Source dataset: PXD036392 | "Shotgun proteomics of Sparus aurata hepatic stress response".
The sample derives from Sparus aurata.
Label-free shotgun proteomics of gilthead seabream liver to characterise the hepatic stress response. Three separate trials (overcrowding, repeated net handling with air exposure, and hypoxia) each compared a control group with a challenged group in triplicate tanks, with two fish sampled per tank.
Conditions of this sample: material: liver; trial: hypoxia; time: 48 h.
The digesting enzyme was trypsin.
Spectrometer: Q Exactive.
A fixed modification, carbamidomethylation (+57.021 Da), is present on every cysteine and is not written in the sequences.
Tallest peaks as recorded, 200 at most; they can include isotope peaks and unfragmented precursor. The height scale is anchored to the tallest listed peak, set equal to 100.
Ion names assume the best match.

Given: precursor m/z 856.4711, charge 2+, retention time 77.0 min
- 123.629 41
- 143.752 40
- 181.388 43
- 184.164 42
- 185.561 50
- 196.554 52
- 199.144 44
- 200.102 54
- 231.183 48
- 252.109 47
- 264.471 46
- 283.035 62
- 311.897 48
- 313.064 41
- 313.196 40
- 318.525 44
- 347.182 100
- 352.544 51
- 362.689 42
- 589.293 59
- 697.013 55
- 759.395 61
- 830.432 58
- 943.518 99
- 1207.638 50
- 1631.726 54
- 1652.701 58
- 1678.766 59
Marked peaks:
mz,ion
589.293,y5
759.395,y7
830.432,y8
943.518,y9
199.144,b2
Possible sequences:
1. VVAQSGNIIAGIANEQK (confidence 0.90)
Theoretical neutral mass: 1710.9264 Da
Cleavages seen: 5 of 16
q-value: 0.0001
From protein: GMP synthase [glutamine-hydrolyzing] (GMPS, A0A671YCN0)
Location: 167-183
Organism: Sparus aurata
Precursor neutral mass: 1710.928 Da
Residues the ladder does not order: A3-I8, G11-I12, A13-K17